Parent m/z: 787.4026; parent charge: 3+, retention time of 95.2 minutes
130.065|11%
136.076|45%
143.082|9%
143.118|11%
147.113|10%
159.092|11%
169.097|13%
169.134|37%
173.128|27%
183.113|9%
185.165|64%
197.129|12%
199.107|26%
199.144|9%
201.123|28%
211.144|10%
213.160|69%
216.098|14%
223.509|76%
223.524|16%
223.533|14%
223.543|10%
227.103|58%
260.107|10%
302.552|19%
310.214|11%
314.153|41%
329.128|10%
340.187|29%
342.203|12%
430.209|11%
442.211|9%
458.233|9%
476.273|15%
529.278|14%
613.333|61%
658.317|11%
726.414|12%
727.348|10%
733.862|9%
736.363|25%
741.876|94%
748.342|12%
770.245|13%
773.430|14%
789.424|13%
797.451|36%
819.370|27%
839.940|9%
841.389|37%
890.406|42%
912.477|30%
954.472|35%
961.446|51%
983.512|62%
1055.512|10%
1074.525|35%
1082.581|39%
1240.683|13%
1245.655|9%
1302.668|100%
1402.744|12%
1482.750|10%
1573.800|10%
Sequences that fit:
1. ISMAGLNTGNVGYVADAIHEVTK (confidence 0.99)
Elemental formula: C102H166N28O34S | Calculated mass: 2359.1842 Da | Intensity explained: 34% | Backbone bonds with an ion: 11 of 22 | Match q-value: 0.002 | From protein: Aspartate aminotransferase (KK1_024105, A0A151TL27)
What each peak is:
130.065|11% "?"
136.076|45% "imm. Y"
143.082|9% "?"
143.118|11% "?"
147.113|10% "y1"
159.092|11% "?"
169.097|13% "?"
169.134|37% "?"
173.128|27% "a2"
183.113|9% "b2-H2O"
185.165|64% "?"
197.129|12% "?"
199.107|26% "?"
199.144|9% "?"
201.123|28% "b2"
211.144|10% "?"
213.160|69% "?"
216.098|14% "?"
223.509|76% "?"
223.524|16% "?"
223.533|14% "?"
223.543|10% "?"
227.103|58% "?"
260.107|10% "MAG internal"
302.552|19% "?"
310.214|11% "?"
314.153|41% "b3-H2O"
329.128|10% "?"
340.187|29% "?"
342.203|12% "?"
430.209|11% "?"
442.211|9% "b5-H2O"
458.233|9% "?"
476.273|15% "y4"
529.278|14% "?"
613.333|61% "y5"
658.317|11% "?"
726.414|12% "y6"
727.348|10% "?"
733.862|9% "?"
736.363|25% "?"
741.876|94% "?"
748.342|12% "?"
770.245|13% "?"
773.430|14% "?"
789.424|13% "?"
797.451|36% "y7"
819.370|27% "?"
839.940|9% "?"
841.389|37% "?"
890.406|42% "?"
912.477|30% "y8"
954.472|35% "?"
961.446|51% "?"
983.512|62% "y9"
1055.512|10% "?"
1074.525|35% "?"
1082.581|39% "y10"
1240.683|13% "?"
1245.655|9% "y11"
1302.668|100% "y12"
1402.744|12% "?"
1482.750|10% "?"
1573.800|10% "?"

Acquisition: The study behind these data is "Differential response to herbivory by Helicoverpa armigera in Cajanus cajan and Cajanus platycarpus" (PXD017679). Species of origin: Cajanus cajan. Sample details: material: leaf. Proteolytic enzyme: trypsin. Measurements were performed with Q Exactive HF as the instrument.